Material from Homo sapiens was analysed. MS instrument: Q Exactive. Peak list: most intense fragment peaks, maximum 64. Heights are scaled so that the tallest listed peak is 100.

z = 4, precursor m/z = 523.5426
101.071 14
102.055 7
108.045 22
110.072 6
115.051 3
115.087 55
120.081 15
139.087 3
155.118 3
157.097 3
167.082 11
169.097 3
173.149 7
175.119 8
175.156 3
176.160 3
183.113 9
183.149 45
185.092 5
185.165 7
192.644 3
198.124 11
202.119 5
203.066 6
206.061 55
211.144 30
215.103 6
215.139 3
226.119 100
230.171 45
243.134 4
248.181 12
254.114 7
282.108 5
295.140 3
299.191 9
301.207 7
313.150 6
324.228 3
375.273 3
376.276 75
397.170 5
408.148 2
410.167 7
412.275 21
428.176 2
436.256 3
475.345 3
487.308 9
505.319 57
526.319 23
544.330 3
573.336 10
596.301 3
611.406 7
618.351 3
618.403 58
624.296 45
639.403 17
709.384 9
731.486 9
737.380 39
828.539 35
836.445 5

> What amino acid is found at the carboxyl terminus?
K = lysine.

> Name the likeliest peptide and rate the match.
[TMT6plex]-S[Phospho]LNLVDSPQPLLEK[TMT6plex] (very strong, 99%)

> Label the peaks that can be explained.
376.276 y1, 505.319 y2, 618.403 y3, 731.486 y4, 828.539 y5, 397.170 b1, 624.296 b3, 737.380 b4, 836.445 b5, 487.308 y2-H2O, 412.275 b2-H3PO4, 526.319 b3-H3PO4, 639.403 b4-H3PO4, 596.301 a3, 709.384 a4, 295.140 internal SPQ-H2O, 313.150 internal SPQ, 324.228 internal PLL, 428.176 internal DSPQ, 436.256 internal PQPL, 101.071 imm(Q), 102.055 imm(E), 230.171 cleaved tag